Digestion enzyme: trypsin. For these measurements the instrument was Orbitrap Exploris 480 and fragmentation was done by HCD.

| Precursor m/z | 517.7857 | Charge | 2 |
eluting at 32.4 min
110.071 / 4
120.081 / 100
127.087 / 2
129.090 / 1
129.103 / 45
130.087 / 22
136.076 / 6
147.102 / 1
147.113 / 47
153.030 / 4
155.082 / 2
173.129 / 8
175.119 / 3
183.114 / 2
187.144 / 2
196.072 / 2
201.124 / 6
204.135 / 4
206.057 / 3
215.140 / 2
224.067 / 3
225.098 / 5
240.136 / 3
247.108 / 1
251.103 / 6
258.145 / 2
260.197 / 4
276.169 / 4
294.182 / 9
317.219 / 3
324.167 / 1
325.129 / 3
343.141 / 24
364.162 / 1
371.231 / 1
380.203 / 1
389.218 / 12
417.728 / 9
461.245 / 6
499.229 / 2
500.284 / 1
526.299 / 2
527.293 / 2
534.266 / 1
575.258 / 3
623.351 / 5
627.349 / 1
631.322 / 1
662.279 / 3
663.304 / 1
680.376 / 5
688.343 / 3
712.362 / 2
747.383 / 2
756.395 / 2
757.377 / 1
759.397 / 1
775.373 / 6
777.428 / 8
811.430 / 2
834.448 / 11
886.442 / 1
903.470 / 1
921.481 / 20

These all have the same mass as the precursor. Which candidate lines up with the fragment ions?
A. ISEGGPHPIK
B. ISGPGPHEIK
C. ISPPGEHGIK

Candidate B: ISGPGPHEIK. Matched b and y ions: 8 for A, 14 for B and 9 for C.

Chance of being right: 0.99
Interpreted peaks:
- y1, 147.113
- y2, 260.197
- y4, 526.299
- y5, 623.351
- y6, 680.376
- y7, 777.428
- y7²⁺, 389.218
- y8, 834.448
- y8²⁺, 417.728
- y9, 921.481
- y9²⁺, 461.245
- b2, 201.124
- b3, 258.145
- b8, 775.373
- y1-H2O, 129.103
- y1-NH3, 130.087
- y3-H2O, 371.231
- y9-H2O, 903.470
- b2-H2O, 183.114
- b3-H2O, 240.136
- a2, 173.129
- a8, 747.383
- internal GP-CO, 127.087
- internal GP, 155.082
- internal PHE, 364.162
- internal PGPHEI, 631.322
- Imm-H, 110.071